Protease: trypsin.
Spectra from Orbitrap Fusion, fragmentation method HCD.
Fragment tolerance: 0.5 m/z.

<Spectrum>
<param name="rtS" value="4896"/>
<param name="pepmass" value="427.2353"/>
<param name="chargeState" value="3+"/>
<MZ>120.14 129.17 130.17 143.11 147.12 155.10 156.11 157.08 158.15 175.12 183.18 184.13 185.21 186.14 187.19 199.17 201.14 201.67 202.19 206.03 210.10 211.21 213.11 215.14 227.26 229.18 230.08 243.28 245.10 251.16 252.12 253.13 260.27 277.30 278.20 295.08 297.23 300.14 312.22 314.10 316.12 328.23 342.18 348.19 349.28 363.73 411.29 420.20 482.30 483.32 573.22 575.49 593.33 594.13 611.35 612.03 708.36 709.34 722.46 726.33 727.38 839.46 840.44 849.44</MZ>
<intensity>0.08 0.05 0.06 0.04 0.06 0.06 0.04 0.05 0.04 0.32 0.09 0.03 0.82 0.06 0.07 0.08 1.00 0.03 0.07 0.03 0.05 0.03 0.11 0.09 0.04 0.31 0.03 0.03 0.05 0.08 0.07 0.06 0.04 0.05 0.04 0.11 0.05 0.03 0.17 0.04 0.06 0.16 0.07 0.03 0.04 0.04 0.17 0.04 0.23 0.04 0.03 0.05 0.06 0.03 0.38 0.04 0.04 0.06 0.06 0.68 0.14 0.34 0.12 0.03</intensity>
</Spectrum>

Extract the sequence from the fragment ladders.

Since the precursor at m/z 427.2353 has charge 3+, its neutral mass is 1278.684 Da.

Stepping through the y ions from the C-terminus, beginning from water plus a proton (19.018):
y1 175.12: +156.10 = R
y2 312.22: +137.10 = H
y3 411.29: +99.07 = V
y4 482.30: +71.01 = A
y5 611.35: +129.05 = E
y6 726.33: +114.98 = D
y7 839.46: +113.13 = L/I
From the last y ion up to MH+: 440.23 = a gap (residues unknown)

b ions, from the N-terminus, starting at a proton (1.007):
b2 213.11: +212.10 = a gap that fits D + P, or L/I + V (order open)
b3 328.23: +115.12 = D

Between the cleavages of b 328.23 and y 839.46, by the precursor mass: 113.01 = L/I

What the steps support is [212.10 Da]DLLDEAVHR; they leave the rest open. Read L as L or I.

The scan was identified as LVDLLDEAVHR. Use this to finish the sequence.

212.10: LV, 212.152 by calculation
Peptide mass: 1278.693 Da (calculated).

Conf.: 99%
Fragment annotation: y1 (175.12); y2 (312.22); y3 (411.29); y4 (482.30); y5 (611.35); y6 (726.33); y6++ (363.73); y7 (839.46); y7++ (420.20); b2 (213.11); b3 (328.23); y2-NH3 (295.08); a2 (185.21); y4 isotope (483.32); y6 isotope (727.38); y7 isotope (840.44)